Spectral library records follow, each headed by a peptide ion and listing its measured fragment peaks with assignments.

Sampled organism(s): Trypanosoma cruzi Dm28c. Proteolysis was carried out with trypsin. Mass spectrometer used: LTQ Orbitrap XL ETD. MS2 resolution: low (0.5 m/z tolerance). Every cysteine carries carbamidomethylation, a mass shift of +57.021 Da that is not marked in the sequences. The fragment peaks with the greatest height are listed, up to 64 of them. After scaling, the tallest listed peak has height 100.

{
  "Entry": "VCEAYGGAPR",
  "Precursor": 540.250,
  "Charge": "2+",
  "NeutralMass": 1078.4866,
  "ms2": [[820.32,100,"y8"],[457.20,88,"y5"],[620.28,67,"y6"],[490.71,54,"y9++"],[691.31,49,"y7"],[821.33,37,"y8 13C"],[260.05,36,"b2"],[623.16,25,"b5"],[460.15,25,"b4"],[389.13,20,"b3"],[272.11,19,"y2"],[621.27,18,"y6 13C"],[692.31,17,"y7 13C"],[458.18,17,"y5 13C"],[495.20,16],[400.24,15,"y4"],[494.23,15],[361.10,13,"a3"],[242.99,12],[507.93,12],[808.22,12,"b8"],[505.17,11],[500.00,10],[507.06,10],[513.39,10],[504.17,10],[482.28,9],[298.09,9],[508.88,9],[511.12,9],[512.30,9],[481.42,9],[510.06,9],[343.14,8,"y3"],[476.22,8],[595.29,8],[503.06,7],[493.32,7],[433.26,7],[514.26,7],[624.22,7,"b5 13C"],[506.07,7],[443.19,7],[461.21,6,"b4 13C"],[477.15,6],[499.07,6],[496.15,6],[629.35,6],[480.31,5],[766.38,5],[463.22,5],[289.85,5],[432.26,5],[388.23,5],[423.33,5],[478.18,5],[390.16,5,"b3 13C"],[809.22,5,"b8 13C"],[485.46,5],[605.24,5,"b5-H2O"],[491.81,5],[439.38,4],[468.09,4],[453.23,4]]
}
Chance of being right: 0.99

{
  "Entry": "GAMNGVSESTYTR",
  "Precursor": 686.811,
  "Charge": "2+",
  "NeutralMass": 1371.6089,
  "ms2": [[843.32,100,"y7"],[756.29,39,"y6"],[844.29,38,"y7 13C"],[627.27,25,"y5"],[513.16,22,"b6-NH3"],[623.00,19,"y11++"],[637.31,16],[641.25,15],[651.33,14],[757.30,14,"y6 13C"],[658.40,13,"y12++"],[999.40,13,"y9"],[617.33,13,"b7"],[614.28,13],[485.17,12],[540.22,12,"y4"],[942.42,12,"y8"],[431.07,12,"b5"],[774.39,11],[439.19,10,"y3"],[1113.51,10,"y10"],[650.32,10],[642.30,9],[613.52,9],[437.15,9],[612.27,9],[653.33,9],[760.70,9],[652.26,8],[512.17,8,"b6-H2O"],[655.44,8],[628.24,8,"y5 13C"],[890.18,8],[643.41,8],[383.21,7],[622.05,7],[600.36,7],[468.13,7],[646.47,7],[420.10,7],[342.00,7],[530.20,7,"b6"],[638.37,7],[483.29,6],[656.37,6],[1000.48,6,"y9 13C"],[905.39,6],[486.24,6],[495.20,6],[1129.38,6],[414.16,6,"b5-NH3"],[659.32,6],[654.41,6],[1111.57,6],[531.18,6],[983.53,6],[825.38,6,"y7-H2O"],[382.13,5],[599.44,5],[917.64,5],[759.74,5],[736.75,5],[343.05,5],[717.31,5]]
}
Chance of being right: 0.99

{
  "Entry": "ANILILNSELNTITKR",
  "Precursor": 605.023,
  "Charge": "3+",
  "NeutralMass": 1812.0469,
  "ms2": [[758.22,100,"y13++"],[701.64,75,"y12++"],[645.07,46,"y11++"],[814.75,35,"y14++"],[759.02,24],[493.32,18],[702.45,16],[646.02,8],[299.18,8,"b3"],[815.51,8],[412.32,6,"b4"],[367.20,5],[525.35,4,"b5"],[508.34,4,"b5-NH3"],[574.23,4],[664.92,4],[395.29,4,"b4-NH3"],[777.59,4],[744.15,3],[497.30,3,"a5"],[186.03,3,"b2"],[801.22,3],[534.40,3],[749.73,3],[776.75,3],[543.59,3],[484.25,3],[531.57,3,"y9++"],[715.01,3],[570.20,2],[695.61,2],[580.08,2],[732.69,2],[322.29,2],[564.35,2],[485.10,2],[575.09,2],[573.15,2],[622.30,2],[708.35,2],[413.25,2,"b4 13C"],[549.08,2],[496.29,2],[638.49,2],[565.53,2],[577.24,2],[692.74,2],[526.30,2,"b5 13C"],[254.25,2],[509.27,2,"b5-NH3 13C"],[481.37,2],[1035.52,2],[703.44,2],[569.34,2],[631.32,2],[300.16,2],[578.34,2],[696.45,2],[807.35,2],[548.18,1],[304.27,1],[871.97,1],[303.15,1],[760.33,1]]
}
Chance of being right: 0.99

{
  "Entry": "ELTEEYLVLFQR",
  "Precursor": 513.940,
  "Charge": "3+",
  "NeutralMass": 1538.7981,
  "ms2": [[450.26,100,"y3"],[563.33,64,"y4"],[546.01,26,"b9++"],[564.33,24,"y4 13C"],[977.44,24,"b8"],[662.41,23,"y5"],[878.37,22,"b7"],[618.33,21],[451.27,20,"y3 13C"],[480.39,17,"b8-H2O++"],[860.37,15,"b7-H2O"],[536.86,15,"b9-H2O++"],[959.54,14,"b8-H2O"],[978.48,14,"b8 13C"],[879.46,13,"b7 13C"],[439.90,13,"b7++"],[765.41,13,"b6"],[282.25,12,"y4++"],[331.88,11,"y5++"],[303.11,11,"y2"],[619.47,10],[433.35,9],[649.54,9,"y10++"],[478.34,8],[469.65,8],[960.43,8,"b8-H2O 13C"],[584.20,6],[410.21,6],[663.44,6,"y5 13C"],[747.34,6,"b6-H2O"],[471.42,6],[482.27,6],[481.34,6],[427.14,5],[861.48,5,"b7-H2O 13C"],[455.24,5,"b4-H2O"],[534.54,5,"y8++"],[430.80,5],[766.50,5,"b6 13C"],[547.02,5],[599.00,5,"y9++"],[483.25,5],[402.29,5],[175.11,4,"y1"],[476.17,4],[479.36,4],[484.37,4],[468.20,4],[388.12,4],[470.52,4],[437.14,4],[461.86,4],[438.29,4],[608.22,4],[631.53,4],[713.59,3],[602.35,3,"b5"],[487.32,3],[425.15,3],[979.53,3],[376.23,3],[269.20,3],[421.76,3],[610.45,3]]
}
Chance of being right: 0.99